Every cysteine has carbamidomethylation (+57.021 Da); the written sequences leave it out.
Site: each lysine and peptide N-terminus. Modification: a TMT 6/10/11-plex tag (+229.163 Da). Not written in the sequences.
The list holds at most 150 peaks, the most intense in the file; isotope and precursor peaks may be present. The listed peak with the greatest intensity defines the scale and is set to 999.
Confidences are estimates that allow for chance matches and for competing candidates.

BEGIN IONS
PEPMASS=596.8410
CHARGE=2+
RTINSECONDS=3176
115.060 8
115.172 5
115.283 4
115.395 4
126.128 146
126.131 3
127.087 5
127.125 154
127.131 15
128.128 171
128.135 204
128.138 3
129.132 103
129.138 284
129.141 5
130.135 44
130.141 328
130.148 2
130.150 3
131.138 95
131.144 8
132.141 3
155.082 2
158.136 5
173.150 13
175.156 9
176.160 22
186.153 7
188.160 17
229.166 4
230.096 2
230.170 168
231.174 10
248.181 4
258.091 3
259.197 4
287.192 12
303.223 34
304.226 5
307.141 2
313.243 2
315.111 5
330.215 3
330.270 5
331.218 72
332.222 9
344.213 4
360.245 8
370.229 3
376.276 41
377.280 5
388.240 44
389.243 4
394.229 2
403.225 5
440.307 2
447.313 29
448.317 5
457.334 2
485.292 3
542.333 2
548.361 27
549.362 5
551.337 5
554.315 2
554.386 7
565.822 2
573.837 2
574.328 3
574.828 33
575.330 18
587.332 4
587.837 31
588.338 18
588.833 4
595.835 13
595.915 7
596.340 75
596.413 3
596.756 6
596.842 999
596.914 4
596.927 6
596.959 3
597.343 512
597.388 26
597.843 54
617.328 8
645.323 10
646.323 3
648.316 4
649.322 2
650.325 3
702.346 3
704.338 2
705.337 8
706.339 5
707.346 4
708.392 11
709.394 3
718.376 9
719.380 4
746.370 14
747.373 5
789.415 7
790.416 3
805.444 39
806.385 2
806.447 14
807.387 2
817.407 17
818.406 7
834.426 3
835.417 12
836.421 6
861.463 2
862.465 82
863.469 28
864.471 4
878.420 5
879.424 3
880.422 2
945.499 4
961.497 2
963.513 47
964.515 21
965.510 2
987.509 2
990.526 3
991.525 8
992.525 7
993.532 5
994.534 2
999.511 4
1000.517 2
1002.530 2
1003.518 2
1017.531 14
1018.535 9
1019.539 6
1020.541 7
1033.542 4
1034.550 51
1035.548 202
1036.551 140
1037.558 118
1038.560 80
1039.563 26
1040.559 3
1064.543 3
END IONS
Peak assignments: y1+ (376.276); y2+ (447.313); y3+ (548.361); y4+ (708.392); y5+ (805.444); y5++ (403.225); y6+ (862.465); b1+ (331.218); b2+ (388.240); b3+ (485.292); b4+ (645.323); b5+ (746.370); b6+ (817.407); b2-H2O+ (370.229); a1+ (303.223); a2+ (360.245); a4+ (617.328); a5+ (718.376); a6+ (789.415); p-H2O++ (587.837); p++ (596.842); int(GPC) (315.111); tag ion (230.170); reporter ion (126.128); reporter ion (126.131); reporter ion (127.125); reporter ion (127.131); reporter ion (128.128); reporter ion (128.135); reporter ion (128.138); reporter ion (129.132); reporter ion (129.138); reporter ion (129.141); reporter ion (130.135); reporter ion (130.141); reporter ion (130.148); reporter ion (131.138); reporter ion (131.144); reporter ion 13C (132.141); tag ion 13C (231.174); a1+ 13C (304.226); b1+ 13C (332.222); y1+ 13C (377.280); b2+ 13C (389.243); y2+ 13C (448.317); y3+ 13C (549.362); p-H2O++ 13C (588.338); p-H2O++ 13C2 (588.833); b4+ 13C (646.323); y4+ 13C (709.394); a5+ 13C (719.380); b5+ 13C (747.373); a6+ 13C (790.416); y5+ 13C (806.447); b6+ 13C (818.406); y6+ 13C (863.469); y6+ 13C2 (864.471)
Sequence: TGPCTAK
Estimated confidence: very strong, 99%
Modified residues: only the fixed ones
Elemental formula: C45[13C]8H91N11[15N]2O15S
Matched intensity: 65%
Bonds covered: 6 of 6
Organism: Synechococcus elongatus
Precursor neutral mass: 1191.667 Da
Order not fixed by the main ion series: none

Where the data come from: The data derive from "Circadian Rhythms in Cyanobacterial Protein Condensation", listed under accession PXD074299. The sample originates from Synechococcus elongatus PCC 7942 = FACHB-805. Experimental condition: strain: PCC 7942; time: dusk; extract: soluble supernatant fraction. Cleavage enzyme: trypsin. Spectra were recorded on Orbitrap Fusion Lumos using HCD fragmentation.